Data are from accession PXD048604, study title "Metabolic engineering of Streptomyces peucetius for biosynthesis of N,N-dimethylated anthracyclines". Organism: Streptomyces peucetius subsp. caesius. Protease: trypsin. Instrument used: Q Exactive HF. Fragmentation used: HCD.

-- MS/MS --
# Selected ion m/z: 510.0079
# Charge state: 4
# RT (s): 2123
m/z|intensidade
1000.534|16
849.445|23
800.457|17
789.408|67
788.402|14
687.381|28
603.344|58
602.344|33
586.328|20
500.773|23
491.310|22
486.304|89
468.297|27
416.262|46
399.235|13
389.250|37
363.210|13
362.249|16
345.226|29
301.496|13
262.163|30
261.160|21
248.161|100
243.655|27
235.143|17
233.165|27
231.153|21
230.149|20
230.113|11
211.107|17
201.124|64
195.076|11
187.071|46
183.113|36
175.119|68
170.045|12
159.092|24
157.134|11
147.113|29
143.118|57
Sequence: [Carbamidomethyl]-VYTHLHEEEGADLPTIR (confidence 0.30)
Measured neutral mass: 2036.002 Da
Peaks accounted for: 175.119 y1, 389.250 y3, 486.304 y4, 243.655 y4++, 468.297 y4-H2O, 235.143 y4-NH3++